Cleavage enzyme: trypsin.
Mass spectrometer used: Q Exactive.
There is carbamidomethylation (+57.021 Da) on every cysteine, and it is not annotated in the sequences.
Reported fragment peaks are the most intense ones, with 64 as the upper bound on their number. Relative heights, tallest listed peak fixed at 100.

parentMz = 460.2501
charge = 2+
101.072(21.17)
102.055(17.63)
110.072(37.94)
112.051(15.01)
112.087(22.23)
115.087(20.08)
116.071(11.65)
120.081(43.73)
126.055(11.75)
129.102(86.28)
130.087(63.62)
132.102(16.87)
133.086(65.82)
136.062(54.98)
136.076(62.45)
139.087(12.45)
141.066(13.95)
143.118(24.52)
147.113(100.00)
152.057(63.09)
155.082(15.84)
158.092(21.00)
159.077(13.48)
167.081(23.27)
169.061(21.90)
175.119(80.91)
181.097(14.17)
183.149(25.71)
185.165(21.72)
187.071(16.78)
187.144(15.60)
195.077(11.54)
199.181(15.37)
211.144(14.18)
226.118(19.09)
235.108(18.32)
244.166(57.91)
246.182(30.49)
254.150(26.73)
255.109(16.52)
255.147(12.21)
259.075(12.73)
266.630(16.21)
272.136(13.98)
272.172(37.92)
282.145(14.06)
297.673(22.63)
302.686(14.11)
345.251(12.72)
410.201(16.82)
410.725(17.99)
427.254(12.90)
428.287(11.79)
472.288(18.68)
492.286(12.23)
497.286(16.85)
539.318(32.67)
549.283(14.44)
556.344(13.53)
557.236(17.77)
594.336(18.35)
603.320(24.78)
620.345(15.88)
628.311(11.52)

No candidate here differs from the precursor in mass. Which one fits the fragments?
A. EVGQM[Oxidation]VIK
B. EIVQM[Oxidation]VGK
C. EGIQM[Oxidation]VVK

EGIQM[Oxidation]VVK, listed as C.

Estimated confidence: 99%
Fragment ions: [(101.072, "immonium Q"), (102.055, "a1"), (129.102, "y1-H2O"), (130.087, "y1-NH3"), (147.113, "y1"), (159.077, "a2"), (169.061, "b2-H2O"), (187.071, "b2"), (246.182, "y2"), (282.145, "b3-H2O"), (345.251, "y3"), (410.201, "b4-H2O"), (428.287, "y4-CH4SO"), (492.286, "y4"), (556.344, "y5-CH4SO"), (557.236, "b5-H2O"), (603.320, "y5-NH3"), (620.345, "y5")]